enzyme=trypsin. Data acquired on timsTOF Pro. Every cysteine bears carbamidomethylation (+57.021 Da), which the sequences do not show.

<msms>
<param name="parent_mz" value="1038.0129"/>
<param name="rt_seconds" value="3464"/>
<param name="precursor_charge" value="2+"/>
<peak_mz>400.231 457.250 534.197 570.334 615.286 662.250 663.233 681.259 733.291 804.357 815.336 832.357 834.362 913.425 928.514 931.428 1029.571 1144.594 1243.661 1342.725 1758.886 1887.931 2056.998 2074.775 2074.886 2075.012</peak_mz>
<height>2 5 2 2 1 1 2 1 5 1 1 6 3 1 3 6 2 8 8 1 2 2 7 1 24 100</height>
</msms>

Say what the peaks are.
y4: 400.231
y5: 457.250
y6: 570.334
y10: 928.514
y11: 1029.571
y12: 1144.594
y13: 1243.661
y14: 1342.725
y18: 1758.886
b5: 534.197
b6: 662.250
b7: 733.291
b8: 832.357
b9: 931.428
b8-NH3: 815.336
b9-H2O: 913.425
precursor: 2075.012

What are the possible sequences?
  STQGCQAVVDTGTSLIGGPAR, probability 99%

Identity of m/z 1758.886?
m/z 1758.886 corresponds to y18, i.e. the last 18 residues (GCQAVVDTGTSLIGGPAR), charge 1+.

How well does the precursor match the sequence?
The error is 0.0 ppm, given a calculated m/z of 1038.0129.